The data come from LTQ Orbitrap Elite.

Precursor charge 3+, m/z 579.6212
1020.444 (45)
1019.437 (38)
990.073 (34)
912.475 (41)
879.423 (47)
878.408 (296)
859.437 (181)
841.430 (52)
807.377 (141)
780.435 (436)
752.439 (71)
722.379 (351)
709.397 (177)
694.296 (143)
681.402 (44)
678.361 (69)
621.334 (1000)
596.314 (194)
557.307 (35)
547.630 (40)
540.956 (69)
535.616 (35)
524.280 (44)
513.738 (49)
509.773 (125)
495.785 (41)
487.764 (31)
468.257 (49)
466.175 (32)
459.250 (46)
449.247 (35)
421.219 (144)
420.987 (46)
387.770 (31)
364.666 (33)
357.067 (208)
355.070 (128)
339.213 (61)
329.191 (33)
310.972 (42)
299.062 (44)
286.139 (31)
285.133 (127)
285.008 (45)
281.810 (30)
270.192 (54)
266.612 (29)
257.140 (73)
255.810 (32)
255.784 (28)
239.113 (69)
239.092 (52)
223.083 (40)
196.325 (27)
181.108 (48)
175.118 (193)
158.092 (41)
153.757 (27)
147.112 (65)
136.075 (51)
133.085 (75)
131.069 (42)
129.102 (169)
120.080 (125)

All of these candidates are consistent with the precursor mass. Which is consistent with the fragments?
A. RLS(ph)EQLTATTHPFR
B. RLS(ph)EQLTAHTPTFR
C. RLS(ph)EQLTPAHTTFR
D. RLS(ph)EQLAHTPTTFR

RLS(ph)EQLAHTPTTFR, candidate D. Match counts for b and y ions: 4 for A, 5 for B, 5 for C and 9 for D.

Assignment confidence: secure
Ion assignments:
621.33	y5
780.44	b7-H3PO4
722.38	y6
878.41	b7
596.31	b5-H3PO4
175.12	y1
859.44	y7
709.40	b6-H3PO4
421.22	y7-H2O++
694.30	b5
807.38	b6
120.08	imm F
509.77	b9-H3PO4++
239.11	internal HT
339.21	b3-H3PO4
270.19	b2
841.43	y7-H2O
468.26	b4-H3PO4
879.42	b7 13C
459.25	b8-H3PO4++
524.28	y4
158.09	y1-NH3
912.48	y8-H2O